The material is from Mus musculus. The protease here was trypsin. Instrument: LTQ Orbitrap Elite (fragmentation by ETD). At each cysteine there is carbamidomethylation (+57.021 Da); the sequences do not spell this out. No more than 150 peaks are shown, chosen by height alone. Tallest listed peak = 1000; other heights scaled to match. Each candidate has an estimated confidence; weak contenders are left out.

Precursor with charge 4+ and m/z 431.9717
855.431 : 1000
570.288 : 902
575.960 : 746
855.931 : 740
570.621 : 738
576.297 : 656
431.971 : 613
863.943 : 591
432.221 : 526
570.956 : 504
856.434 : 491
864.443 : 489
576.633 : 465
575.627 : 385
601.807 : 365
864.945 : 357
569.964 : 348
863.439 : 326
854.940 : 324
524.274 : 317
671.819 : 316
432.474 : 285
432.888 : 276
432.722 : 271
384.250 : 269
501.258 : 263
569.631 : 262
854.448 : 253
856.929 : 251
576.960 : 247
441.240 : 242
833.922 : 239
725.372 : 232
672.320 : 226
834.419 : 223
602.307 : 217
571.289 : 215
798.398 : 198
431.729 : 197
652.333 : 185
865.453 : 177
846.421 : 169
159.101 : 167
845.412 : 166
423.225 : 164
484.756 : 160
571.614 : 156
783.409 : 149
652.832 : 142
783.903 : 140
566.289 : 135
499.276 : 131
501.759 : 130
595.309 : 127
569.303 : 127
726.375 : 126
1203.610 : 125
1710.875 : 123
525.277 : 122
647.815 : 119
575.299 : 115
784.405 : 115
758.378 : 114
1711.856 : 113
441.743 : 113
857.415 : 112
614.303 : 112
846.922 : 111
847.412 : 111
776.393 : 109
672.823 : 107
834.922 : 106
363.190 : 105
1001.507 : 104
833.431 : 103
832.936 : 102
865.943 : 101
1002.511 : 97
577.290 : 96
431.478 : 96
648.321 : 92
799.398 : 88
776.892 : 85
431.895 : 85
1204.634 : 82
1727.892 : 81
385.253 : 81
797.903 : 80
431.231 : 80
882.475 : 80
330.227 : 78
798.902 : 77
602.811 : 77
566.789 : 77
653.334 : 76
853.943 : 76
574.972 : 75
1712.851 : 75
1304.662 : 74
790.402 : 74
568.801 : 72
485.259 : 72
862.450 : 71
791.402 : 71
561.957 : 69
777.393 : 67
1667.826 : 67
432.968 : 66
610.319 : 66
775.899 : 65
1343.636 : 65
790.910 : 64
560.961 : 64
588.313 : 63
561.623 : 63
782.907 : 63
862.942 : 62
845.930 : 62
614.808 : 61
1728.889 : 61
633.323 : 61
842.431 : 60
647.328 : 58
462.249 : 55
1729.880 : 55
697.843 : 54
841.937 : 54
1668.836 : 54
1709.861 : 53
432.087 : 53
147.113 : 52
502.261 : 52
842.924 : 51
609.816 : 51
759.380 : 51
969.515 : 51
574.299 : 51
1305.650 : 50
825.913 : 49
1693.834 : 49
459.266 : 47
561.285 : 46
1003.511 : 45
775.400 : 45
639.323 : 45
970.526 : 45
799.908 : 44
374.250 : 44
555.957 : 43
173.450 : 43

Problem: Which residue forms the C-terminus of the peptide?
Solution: Residue: lysine (K).

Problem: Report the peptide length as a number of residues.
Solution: Peptide length = 14 residues.

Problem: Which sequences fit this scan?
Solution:
1) ELYTAYSREPDRPK - 99%

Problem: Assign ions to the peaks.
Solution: y1 = 147.113; z6(2+) = 363.190; z3 = 384.250; z3+i = 385.253; c3 = 423.225; p(4+) = 431.971; p(4+)+i = 432.221; p(4+)+2i = 432.474; p(4+)+3i = 432.722; z7(2+) = 441.240; z7(2+)+i = 441.743; z8(2+) = 484.756; z8(2+)+i = 485.259; z4 = 499.276; c8(2+) = 501.258; c8(2+)+i = 501.759; c8(2+)+2i = 502.261; c4 = 524.274; c4+i = 525.277; p(3+) = 575.627; p(3+)+i = 575.960; p(3+)+2i = 576.297; p(3+)+3i = 576.633; c5 = 595.309; z10(2+) = 601.807; z10(2+)+i = 602.307; z10(2+)+2i = 602.811; c10(2+) = 614.303; c10(2+)+i = 614.808; z11(2+) = 652.333; z11(2+)+i = 652.832; z11(2+)+2i = 653.334; c11(2+) = 671.819; c11(2+)+i = 672.320; c11(2+)+2i = 672.823; z6 = 725.372; z6+1 = 726.375; c6 = 758.378; c6+i = 759.380; z13(2+) = 790.402; z13(2+)+i = 790.910; c13(2+) = 798.398; c13(2+)+i = 798.902; c13(2+)+2i = 799.398; p(2+) = 862.942; z8+1 = 969.515; z8+1+i = 970.526; c8 = 1001.507; c8+i = 1002.511; c8+2i = 1003.511; z10+1 = 1203.610; z11+1 = 1304.662

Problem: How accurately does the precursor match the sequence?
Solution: Computed m/z 431.9705, giving +2.7 ppm error.

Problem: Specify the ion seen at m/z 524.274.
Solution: m/z 524.274 = c4; the first 4 residues (ELYT), charge 1+.